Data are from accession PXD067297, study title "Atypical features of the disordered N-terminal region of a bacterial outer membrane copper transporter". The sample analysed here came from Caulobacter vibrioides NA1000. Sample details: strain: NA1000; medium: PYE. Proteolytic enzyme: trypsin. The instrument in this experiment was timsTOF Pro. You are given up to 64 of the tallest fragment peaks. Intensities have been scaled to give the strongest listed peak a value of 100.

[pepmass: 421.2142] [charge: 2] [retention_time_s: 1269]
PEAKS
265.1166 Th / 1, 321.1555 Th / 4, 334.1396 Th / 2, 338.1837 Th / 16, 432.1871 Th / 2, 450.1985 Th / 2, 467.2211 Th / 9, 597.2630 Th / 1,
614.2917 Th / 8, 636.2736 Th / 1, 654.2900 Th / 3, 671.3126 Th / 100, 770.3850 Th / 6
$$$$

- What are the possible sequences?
  1) AVGYREF	secure, 99%

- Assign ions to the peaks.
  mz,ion
614.2917,y4
671.3126,y5 +G
770.3850,y6 +V
597.2630,y4-NH3
654.2900,y5-NH3

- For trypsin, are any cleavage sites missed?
  Yes, 1; the enzyme did not cut after R5.

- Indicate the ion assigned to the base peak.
  Peak m/z 671.3126 -> y5: the last 5 residues (GYREF), charge 1+.

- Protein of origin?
  tRNA dimethylallyltransferase (miaA, B8GXU1), residues 246 to 252.